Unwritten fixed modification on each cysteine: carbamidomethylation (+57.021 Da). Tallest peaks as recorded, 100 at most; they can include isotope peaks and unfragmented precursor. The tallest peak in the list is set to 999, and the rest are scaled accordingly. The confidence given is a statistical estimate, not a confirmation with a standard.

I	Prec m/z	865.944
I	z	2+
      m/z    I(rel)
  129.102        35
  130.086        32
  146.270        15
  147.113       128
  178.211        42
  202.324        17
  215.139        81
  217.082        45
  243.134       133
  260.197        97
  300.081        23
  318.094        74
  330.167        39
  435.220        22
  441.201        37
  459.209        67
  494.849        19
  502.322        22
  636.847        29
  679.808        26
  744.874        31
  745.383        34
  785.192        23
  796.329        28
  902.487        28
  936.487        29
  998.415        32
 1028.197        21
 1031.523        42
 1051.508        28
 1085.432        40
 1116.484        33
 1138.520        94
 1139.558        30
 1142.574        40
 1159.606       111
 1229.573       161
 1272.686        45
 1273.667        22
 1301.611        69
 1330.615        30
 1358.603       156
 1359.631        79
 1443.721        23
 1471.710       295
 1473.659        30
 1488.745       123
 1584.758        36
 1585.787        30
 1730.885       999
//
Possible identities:
#1 LESEIQEERDELIK (prob. 0.99)
Chemical formula: C73H123N19O29
Calculated mass: 1729.8734 Da
Intensity explained: 77%
Bonds covered: 10 of 13
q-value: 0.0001
Measured neutral mass: 1729.873 Da
Order taken from the database: L1-E2, E8-D10
Fragment matches:
mz,ion
1730.885,precursor
1471.710,b12
1229.573,b10
1358.603,b11
243.134,b2
147.113,y1
1488.745,y12
1159.606,y9
260.197,y2
215.139,a2
459.209,b4
217.082,int(ES)
1272.686,y10
1031.523,y8
1142.574,y9-NH3
330.167,b3
441.201,b4-H2O
1584.758,b13
129.102,y1-H2O
130.086,y1-NH3
744.874,y12 2+
1330.615,a11
636.847,y10 2+
902.487,y7
679.808,b11 2+
502.322,y4

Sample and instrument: The study's record names Spodoptera frugiperda and Trichoplusia ni. Recorded for this sample: strain: High Five; material: cells; extract: tryptic peptides, high pH reversed-phase prefractionated; method: MaxQuant Andromeda peak list, HCD FTMS. Enzyme used for proteolysis: trypsin. Fragment peaks have been charge-reduced to 1+ wherever their charge could be determined.